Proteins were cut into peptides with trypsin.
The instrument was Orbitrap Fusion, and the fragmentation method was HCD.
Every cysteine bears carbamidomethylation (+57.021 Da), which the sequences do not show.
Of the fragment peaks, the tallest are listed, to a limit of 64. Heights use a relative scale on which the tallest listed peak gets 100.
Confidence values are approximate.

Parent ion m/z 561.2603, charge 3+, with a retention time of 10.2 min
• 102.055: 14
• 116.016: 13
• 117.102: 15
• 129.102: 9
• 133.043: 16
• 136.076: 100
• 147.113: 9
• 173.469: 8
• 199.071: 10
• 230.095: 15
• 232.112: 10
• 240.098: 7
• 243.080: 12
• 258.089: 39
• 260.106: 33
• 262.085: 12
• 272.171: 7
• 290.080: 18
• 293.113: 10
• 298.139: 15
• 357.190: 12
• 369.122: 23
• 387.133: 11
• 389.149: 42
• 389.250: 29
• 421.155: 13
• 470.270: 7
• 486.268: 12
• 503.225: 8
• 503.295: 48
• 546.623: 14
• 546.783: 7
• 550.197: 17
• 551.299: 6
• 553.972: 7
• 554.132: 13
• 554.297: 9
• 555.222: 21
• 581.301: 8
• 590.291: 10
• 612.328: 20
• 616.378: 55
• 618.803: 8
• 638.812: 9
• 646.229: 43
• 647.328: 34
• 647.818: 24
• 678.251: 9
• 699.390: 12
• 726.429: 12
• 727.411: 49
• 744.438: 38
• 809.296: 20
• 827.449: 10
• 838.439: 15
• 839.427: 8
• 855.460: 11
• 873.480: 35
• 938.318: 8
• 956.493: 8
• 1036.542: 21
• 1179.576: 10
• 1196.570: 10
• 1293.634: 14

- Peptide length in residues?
  Its length is 12 residues.

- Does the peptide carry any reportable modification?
  Yes - a diglycine remnant of ubiquitin on K11.

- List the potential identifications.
  VCEPCYEQLNK[GG]K
Estimated probability: 0.99

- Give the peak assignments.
  136.076 (imm. Y); 616.378 (y4); 727.411 (y5-NH3); 503.295 (y3); 646.229 (b5); 389.149 (b3); 258.089 (int(PC)); 744.438 (y5); 873.480 (y6); 260.106 (b2); 389.250 (y2); 369.122 (int(CEP-H2O)); 1036.542 (y7); 809.296 (b6); 290.080 (int(CE)); 550.197 (int(EPCY)); 133.043 (imm. C(cam)); 230.095 (int(PC-CO)); 1293.634 (y9); 102.055 (imm. E); 421.155 (int(PCY)); 486.268 (y3-NH3); 357.190 (int(NK[GG])); 262.085 (int(CE-CO)); 387.133 (int(CEP)); 855.460 (y6-H2O); 1196.570 (y8); 232.112 (a2); 293.113 (int(YE)); 638.812 (y9-NH3++); 147.113 (y1); 678.251 (int(PCYEQ)); 129.102 (y1-H2O); 470.270 (int(LNK[GG]))

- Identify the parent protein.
  Hepatocyte growth factor-regulated tyrosine kinase substrate (Hgs, Q99LI8), residues 211 to 222.

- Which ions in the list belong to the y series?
  y1, y2, y3, y4, y5, y6, y7, y8 and y9.